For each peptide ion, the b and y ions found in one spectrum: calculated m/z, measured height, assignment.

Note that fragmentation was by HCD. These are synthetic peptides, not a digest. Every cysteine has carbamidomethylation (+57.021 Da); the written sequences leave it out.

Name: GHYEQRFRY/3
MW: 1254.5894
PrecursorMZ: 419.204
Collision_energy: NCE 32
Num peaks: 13
182.0812 2 y_1
195.0876 41 b_2
243.1290 1 y_3^2+
338.1823 2 y_2
358.1510 5 b_3
385.2088 29 y_5^2+
449.7301 76 y_6^2+
459.7145 1 b_7^2+
485.2507 6 y_3
487.1936 2 b_4
531.2618 100 y_7^2+
599.7913 3 y_8^2+
769.4104 1 y_5

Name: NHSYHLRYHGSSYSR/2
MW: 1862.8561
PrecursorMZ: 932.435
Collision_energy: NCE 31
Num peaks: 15
175.1190 90 y_1
252.1091 100 b_2
262.1510 16 y_2
339.1411 35 b_3
502.2045 23 b_4
599.2784 18 y_5
639.2634 17 b_5
656.2998 44 y_6
681.8367 27 y_11^2+
793.3588 41 y_7
845.3795 43 b_14^2+
875.4139 32 y_14^2+
908.4485 48 b_7
956.4221 67 y_8
1208.5708 46 b_9

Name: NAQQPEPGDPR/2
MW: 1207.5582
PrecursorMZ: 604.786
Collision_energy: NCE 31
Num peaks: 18
175.1190 3 y_1
186.0873 7 b_2
271.1401 1 y_5^2+
272.1717 100 y_2
314.1459 24 b_3
384.1878 3 y_7^2+
442.2045 12 b_4
444.2201 1 y_4
512.2463 1 y_9^2+
539.2573 1 b_5
541.2729 17 y_5
547.7649 1 y_10^2+
668.2998 2 b_6
670.3155 2 y_6
767.3682 72 y_7
895.4268 11 y_8
937.4010 1 b_9
1023.4854 3 y_9

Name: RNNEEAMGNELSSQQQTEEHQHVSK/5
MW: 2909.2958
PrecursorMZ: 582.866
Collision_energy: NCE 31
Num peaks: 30
147.1128 22 y_1
234.1448 17 y_2
257.6221 7 b_4^2+
271.1513 7 b_2
322.1433 14 b_5^2+
333.2133 8 y_3
385.1942 29 b_3
451.6929 6 b_8^2+
470.2722 12 y_4
514.2368 53 b_4
547.7649 17 y_9^2+
573.2357 29 b_10^2+
598.3307 8 y_5
611.7942 8 y_10^2+
632.3011 5 y_16^3+
643.2794 83 b_5
675.8235 19 y_11^2+
714.3165 100 b_6
735.3896 13 y_6
739.8528 7 y_12^2+
783.3688 34 y_13^2+
826.8848 74 y_14^2+
845.3571 16 b_7
883.4268 23 y_15^2+
902.3785 14 b_8
947.9481 9 y_16^2+
993.4749 7 y_8
1016.4214 9 b_9
1033.4803 15 y_18^2+
1094.5225 16 y_9